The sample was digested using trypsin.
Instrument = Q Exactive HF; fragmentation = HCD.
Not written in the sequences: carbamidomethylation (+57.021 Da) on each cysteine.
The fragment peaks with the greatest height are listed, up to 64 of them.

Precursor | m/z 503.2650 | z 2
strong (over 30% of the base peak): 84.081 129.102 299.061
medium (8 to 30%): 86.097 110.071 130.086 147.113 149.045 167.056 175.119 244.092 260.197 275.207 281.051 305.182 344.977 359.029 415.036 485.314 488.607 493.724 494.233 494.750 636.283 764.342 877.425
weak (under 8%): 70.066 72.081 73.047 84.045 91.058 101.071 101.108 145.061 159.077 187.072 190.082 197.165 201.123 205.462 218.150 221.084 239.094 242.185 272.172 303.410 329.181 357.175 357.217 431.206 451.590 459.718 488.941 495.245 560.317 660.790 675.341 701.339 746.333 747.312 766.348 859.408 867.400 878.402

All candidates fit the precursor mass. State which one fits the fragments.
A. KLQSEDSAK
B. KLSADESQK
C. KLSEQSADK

Candidate A. Matches (b and y ions) = 9 for A, 5 for B and 5 for C.

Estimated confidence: very strong, 99%
Peak assignments: 147.113 -> y1; 218.150 -> y2; 305.182 -> y3; 636.283 -> y6; 764.342 -> y7; 877.425 -> y8; 242.185 -> b2; 701.339 -> b6; 859.408 -> b8; 129.102 -> y1-18; 130.086 -> y1-17; 201.123 -> y2-17; 746.333 -> y7-18; 747.312 -> y7-17; 101.108 -> a1; 494.750 -> precursor-17^2; 84.045 -> immonium E-18; 84.081 -> immonium K-17; 86.097 -> immonium L/I; 101.071 -> immonium Q